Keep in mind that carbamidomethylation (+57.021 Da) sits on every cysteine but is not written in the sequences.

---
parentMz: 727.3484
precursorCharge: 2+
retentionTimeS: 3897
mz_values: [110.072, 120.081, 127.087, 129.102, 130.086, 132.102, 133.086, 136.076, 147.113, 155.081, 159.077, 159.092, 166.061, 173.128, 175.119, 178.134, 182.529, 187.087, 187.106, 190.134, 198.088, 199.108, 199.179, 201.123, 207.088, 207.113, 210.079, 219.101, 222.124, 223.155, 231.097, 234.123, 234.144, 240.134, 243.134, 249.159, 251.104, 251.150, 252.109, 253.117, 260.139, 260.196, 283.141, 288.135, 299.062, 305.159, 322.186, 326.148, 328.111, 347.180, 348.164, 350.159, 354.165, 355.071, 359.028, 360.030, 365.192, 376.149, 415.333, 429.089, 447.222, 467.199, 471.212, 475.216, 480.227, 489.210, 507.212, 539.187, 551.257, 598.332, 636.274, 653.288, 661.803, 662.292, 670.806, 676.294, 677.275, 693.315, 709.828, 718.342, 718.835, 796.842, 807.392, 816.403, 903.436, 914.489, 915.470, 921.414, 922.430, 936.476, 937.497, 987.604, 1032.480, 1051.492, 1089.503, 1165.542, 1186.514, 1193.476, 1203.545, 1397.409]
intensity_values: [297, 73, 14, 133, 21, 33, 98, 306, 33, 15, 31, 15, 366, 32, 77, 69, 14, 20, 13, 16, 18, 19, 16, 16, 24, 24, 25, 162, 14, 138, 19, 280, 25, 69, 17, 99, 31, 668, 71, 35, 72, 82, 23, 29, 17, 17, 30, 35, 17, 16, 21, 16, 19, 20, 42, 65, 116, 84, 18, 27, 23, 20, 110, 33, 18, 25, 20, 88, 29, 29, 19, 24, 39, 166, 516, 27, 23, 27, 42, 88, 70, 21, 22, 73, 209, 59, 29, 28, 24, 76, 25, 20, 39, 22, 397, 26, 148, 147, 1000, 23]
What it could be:
- IHNGESMSYLFR [55%]
- IHNGESM(+15.99)AYLFR [30%]
Measured neutral mass: 1452.682 Da
Fragment matches, assuming the first: 110.072 [immonium H] | 120.081 [immonium F] | 136.076 [immonium Y] | 175.119 [y1+] | 223.155 [a2+] | 251.104 [internal SY] | 251.150 [b2+] | 252.109 [internal HN] | 305.159 [y2-NH3+] | 322.186 [y2+] | 347.180 [b3-H2O+] | 348.164 [b3-NH3+] | 365.192 [b3+] | 551.257 [b5+] | 598.332 [y4+] | 661.803 [y11-H2O++] | 662.292 [y11-NH3++] | 670.806 [y11++] | 718.342 [precursor-H2O++] | 718.835 [precursor-NH3++] | 816.403 [y6+] | 903.436 [y7+] | 1032.480 [y8+] | 1089.503 [y9+] | 1186.514 [y10-NH3+] | 1203.545 [y10+]

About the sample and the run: The analysed material came from Homo sapiens. The protease used was trypsin. The technique used to fragment the peptides was HCD.